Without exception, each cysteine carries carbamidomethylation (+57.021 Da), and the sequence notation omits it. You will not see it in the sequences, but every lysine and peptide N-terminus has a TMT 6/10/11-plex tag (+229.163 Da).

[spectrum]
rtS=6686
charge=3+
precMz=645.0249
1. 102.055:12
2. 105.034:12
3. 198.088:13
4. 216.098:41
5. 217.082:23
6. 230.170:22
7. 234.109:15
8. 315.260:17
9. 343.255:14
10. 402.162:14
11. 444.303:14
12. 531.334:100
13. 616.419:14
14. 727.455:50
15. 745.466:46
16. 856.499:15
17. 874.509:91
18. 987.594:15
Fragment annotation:
531.334: b3
874.509: b6
727.455: b5-H2O
745.466: b5
216.098: y2-H2O
217.082: y2-NH3
230.170: cleaved tag
315.260: a1
234.109: y2
987.594: b7
856.499: b6-H2O
402.162: int DANT
343.255: b1
444.303: b2
102.055: y1-H2O
Peptide matches:
#1 ITSITELVDANTLVNT	0.90
Modified residues: only the fixed ones; Chemical formula: C81[13C]4H146N19[15N]O30; Monoisotopic mass: 1932.0618 Da; Precursor mass error: -4.6 ppm; Share of listed intensity explained: 93%; Backbone bonds with an ion: 7 of 15; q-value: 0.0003; Organism: Danio rerio; Order not shown by the fragments: I4-T5, V8-V14, N15-T16

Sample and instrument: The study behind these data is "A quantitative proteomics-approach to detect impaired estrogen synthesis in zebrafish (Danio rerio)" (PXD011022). Source organism: Danio rerio. Tissue homogenized in urea/thiourea/CHAPS/TEAB; TCEP reduction, iodoacetamide alkylation, overnight trypsin digestion; TMT-6plex labelling and pooling; nanoLC gradient 5–95% acetonitrile, data-dependent acquisition on Q Exactive. Conditions of this sample: material: liver; time: 21 days exposure. Cleavage enzyme: trypsin. Note that the instrument was Q Exactive.